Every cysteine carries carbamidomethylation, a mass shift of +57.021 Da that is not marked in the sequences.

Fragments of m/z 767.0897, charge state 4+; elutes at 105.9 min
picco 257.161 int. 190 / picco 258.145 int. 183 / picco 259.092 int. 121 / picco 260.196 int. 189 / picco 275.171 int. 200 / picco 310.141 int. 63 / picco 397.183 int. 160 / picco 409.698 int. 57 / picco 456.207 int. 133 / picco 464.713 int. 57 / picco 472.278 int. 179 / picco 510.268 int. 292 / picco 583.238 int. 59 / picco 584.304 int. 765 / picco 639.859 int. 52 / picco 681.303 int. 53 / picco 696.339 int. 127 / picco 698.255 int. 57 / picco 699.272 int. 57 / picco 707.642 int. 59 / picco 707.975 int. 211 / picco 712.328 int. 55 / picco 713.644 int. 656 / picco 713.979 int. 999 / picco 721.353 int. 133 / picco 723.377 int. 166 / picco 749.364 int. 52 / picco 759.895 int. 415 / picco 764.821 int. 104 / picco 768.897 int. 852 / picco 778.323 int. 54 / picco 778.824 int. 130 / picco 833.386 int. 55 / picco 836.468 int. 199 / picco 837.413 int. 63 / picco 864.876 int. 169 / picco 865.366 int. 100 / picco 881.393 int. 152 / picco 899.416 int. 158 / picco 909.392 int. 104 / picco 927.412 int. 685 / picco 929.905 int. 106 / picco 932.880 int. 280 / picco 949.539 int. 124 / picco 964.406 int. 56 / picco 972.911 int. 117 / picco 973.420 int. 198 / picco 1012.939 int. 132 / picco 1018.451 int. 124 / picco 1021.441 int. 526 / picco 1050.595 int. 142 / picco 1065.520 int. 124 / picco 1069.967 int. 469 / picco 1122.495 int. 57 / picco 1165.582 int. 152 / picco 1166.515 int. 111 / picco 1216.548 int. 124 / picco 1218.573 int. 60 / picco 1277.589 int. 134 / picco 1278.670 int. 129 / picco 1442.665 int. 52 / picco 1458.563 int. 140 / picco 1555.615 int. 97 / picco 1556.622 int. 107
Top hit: TTGHIWACPPSEGDDYIFHCHPPDQK [0.90]
Modified residues: only the fixed ones; Calculated monoisotopic mass: 3064.3232 Da; Mass error: +2.1 ppm; From protein: Histone acetyltransferase p300 (EP300, Q09472); Protein's organism: Homo sapiens; Neutral mass: 3064.330 Da
Assigned peaks: 257.161 y2-H2O; 258.145 y2-NH3; 275.171 y2; 310.141 internal-PPD; 397.183 b4; 510.268 b5; 583.238 internal-PPSEGD; 584.304 y5; 681.303 y17+++; 696.339 b6; 712.328 y11-H2O++; 713.644 y18+++; 713.979 y18+++ M+1; 721.353 y6; 749.364 b7-H2O; 864.876 y14++; 881.393 y7; 899.416 a8; 927.412 b8; 964.406 y16-NH3++; 972.911 y16++; 973.420 y16++ M+1; 1018.451 y8; 1021.441 y17++; 1069.967 y18++

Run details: In terms of species, the sample is from Homo sapiens. Sample details: material: peripheral blood mononuclear cell nuclear extract; treatment: none (nuclear proteome); extract: nuclear extract, FASP digest; method: label-free, SAX fractionation; fraction: SAX pH 4. Method used for fragmentation: HCD.